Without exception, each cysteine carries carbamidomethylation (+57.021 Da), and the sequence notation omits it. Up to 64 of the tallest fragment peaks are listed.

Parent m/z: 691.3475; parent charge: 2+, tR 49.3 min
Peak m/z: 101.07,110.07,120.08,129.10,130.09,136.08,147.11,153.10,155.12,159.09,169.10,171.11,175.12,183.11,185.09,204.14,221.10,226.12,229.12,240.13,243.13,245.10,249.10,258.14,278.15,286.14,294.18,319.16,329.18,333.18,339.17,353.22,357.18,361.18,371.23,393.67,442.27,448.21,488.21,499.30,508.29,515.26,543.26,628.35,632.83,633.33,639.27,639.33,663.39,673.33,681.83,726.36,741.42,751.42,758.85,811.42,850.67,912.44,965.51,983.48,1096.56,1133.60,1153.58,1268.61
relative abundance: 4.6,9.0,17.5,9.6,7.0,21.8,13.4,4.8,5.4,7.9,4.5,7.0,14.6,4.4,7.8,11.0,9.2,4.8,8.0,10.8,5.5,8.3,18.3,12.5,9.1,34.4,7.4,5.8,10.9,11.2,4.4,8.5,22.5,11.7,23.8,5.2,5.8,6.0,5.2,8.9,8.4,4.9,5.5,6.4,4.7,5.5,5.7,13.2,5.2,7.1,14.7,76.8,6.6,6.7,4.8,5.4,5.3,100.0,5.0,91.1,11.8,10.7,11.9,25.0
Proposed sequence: LN(deam)GLAWSMYAVR
Confidence: 0.99
Modified residues: deamidation on N2 | Monoisotopic mass: 1380.6860 Da | Share of listed intensity explained: 56% | Backbone bonds with an ion: 9 of 11 | Order not fixed by the main ion series: Y9-V11
Ion assignments: imm(Y) 136.08 | imm(W) 159.09 | int(GL) 171.11 | y1 175.12 | b2 229.12 | a3 258.14 | b3 286.14 | int(N(deam)GLA) 357.18 | y7-NH3²⁺ 448.21 | y4 508.29 | y5 639.33 | y6 726.36 | y7 912.44 | y8 983.48 | y9 1096.56 | y10 1153.58 | y11 1268.61

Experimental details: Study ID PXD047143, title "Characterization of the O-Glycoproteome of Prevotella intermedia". Material from Prevotella intermedia ATCC 25611 = DSM 20706 was analysed. Sample details: strain: ATCC 25611. The digest was prepared with trypsin. Mass spectrometer: Orbitrap Fusion Lumos.